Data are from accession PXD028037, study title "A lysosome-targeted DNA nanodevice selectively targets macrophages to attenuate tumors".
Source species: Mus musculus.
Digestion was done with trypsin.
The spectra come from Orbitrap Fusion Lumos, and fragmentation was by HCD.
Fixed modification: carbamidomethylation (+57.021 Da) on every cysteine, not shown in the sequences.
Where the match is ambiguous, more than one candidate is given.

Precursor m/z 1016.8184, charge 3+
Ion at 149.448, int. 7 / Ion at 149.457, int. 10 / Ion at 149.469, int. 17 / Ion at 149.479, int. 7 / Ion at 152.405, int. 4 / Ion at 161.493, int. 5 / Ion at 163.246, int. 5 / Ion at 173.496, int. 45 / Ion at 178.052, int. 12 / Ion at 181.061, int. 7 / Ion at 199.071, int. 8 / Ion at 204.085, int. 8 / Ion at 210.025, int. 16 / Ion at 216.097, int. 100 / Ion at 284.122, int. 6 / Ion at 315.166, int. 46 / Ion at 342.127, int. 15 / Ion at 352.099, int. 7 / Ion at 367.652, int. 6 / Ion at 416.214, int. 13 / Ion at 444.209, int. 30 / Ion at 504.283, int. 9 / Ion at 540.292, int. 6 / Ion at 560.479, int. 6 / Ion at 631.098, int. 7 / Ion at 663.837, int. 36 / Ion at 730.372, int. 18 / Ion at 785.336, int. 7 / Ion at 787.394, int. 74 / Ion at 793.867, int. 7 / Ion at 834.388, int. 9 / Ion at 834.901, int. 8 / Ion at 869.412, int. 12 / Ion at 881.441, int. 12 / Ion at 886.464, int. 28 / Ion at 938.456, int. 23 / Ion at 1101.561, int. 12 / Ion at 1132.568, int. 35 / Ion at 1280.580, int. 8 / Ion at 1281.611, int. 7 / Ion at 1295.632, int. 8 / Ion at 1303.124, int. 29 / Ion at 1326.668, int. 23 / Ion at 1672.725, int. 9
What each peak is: b2-NH3 (199.071); b2 (216.097); int. GPE (284.122); b3 (315.166); int. PED (342.127); a4 (416.214); b4 (444.209); y5 (504.283); y13++ (663.837); y7 (730.372); b7 (785.336); y8 (787.394); y16++ (834.388); y9 (886.464); y11 (1101.561); y22++ (1132.568); y25++ (1303.124); y13 (1326.668)
Putative peptide: SQVEPEDPKSQVGPEDPQSQVGPEQAASK
Est. probability: 0.90
Other candidates: none found
Precursor error: +0.5 ppm | Explained intensity: 65% | Bond coverage: 11 of 28 | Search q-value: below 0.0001